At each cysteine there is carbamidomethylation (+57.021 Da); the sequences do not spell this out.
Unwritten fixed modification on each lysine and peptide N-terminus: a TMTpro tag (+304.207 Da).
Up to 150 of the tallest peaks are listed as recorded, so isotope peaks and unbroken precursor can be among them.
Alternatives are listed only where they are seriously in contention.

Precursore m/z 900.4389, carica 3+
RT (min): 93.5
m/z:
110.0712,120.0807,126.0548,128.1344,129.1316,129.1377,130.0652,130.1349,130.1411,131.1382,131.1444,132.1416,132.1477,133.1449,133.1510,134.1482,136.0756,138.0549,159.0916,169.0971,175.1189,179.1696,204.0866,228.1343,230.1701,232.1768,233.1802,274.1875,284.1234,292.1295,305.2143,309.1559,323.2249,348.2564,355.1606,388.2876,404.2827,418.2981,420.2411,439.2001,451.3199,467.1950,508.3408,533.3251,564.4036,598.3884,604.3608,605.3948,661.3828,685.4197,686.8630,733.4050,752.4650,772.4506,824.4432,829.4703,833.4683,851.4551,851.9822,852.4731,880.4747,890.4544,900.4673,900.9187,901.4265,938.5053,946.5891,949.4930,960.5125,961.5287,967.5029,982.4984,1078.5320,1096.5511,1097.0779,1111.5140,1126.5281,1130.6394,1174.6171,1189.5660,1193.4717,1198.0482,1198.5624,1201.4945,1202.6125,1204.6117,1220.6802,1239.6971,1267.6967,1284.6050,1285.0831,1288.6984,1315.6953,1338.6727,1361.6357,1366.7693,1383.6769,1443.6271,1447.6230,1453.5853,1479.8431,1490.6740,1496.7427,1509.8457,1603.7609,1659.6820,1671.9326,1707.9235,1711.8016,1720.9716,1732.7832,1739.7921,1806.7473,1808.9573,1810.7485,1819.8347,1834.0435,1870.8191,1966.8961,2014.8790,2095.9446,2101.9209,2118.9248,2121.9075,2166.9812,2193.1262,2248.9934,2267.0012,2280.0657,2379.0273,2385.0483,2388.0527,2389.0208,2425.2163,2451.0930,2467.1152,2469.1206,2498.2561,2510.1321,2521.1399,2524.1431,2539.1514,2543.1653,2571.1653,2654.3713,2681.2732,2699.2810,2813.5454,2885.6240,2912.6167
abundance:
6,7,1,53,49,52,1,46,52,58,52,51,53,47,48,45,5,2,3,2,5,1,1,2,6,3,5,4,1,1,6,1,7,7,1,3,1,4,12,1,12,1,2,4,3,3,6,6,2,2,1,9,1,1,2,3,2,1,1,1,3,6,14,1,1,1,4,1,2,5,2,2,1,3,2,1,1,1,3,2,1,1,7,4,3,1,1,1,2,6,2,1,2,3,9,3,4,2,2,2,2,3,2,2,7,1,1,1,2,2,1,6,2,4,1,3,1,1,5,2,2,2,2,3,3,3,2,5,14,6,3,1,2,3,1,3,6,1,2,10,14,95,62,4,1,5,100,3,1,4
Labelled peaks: 451.3199 [y(1) +K], 598.3884 [y(2) +F], 685.4197 [y(3) +S], 772.4506 [y(4) +S], 829.4703 [y(5) +G], 960.5125 [y(6) +M], 1198.5624 [y(8) +SE[Cation:Na]], 1361.6357 [y(9) +Y], 1490.6740 [y(10) +E], 1603.7609 [y(11) +L], 1819.8347 [y(13) +SE], 1966.8961 [y(14) +F], 2095.9446 [y(15) +E], 2166.9812 [y(16) +A], 2280.0657 [y(17) +L], 420.2411 [b(1) +D], 533.3251 [b(2) +L], 604.3608 [b(3) +A], 733.4050 [b(4) +E], 880.4747 [b(5) +F], 967.5029 [b(6) +S], 1096.5511 [b(7) +E], 1338.6727 [b(9) +LE], 1739.7921 [b(12) +YSE[Cation:Na]], 1870.8191 [b(13) +M], 2014.8790 [b(15) +GS], 2101.9209 [b(16) +S], 2248.9934 [b(17) +F], 949.4930 [b(6)-H2O], 1078.5320 [b(7)-H2O], 852.4731 [a(5)], 1711.8016 [a(12)], 120.0807 [immonium F], 136.0756 [immonium Y], 305.2143 [cleaved tag], 128.1344 [tag reporter], 129.1316 [tag reporter], 129.1377 [tag reporter], 130.1349 [tag reporter], 130.1411 [tag reporter], 131.1382 [tag reporter], 131.1444 [tag reporter], 132.1416 [tag reporter], 132.1477 [tag reporter], 133.1449 [tag reporter], 133.1510 [tag reporter], 134.1482 [tag reporter]
What it could be:
  DLAEFSELEYSEMGSSFK with a sodium ion in place of a proton (+21.982 Da) (unlocalised)	90%
Protein: Reticulon-4 (Rtn4, Q9JK11)
Position in protein: 276-293
Taxon: Rattus norvegicus

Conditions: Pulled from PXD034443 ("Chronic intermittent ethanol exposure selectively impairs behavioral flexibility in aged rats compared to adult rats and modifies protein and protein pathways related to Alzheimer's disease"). The specimen is from Rattus norvegicus. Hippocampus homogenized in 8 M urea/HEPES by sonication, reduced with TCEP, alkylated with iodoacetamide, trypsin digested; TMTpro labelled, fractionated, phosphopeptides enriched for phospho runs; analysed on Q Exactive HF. Proteins were cut into peptides with trypsin. For these measurements the instrument was Q Exactive HF.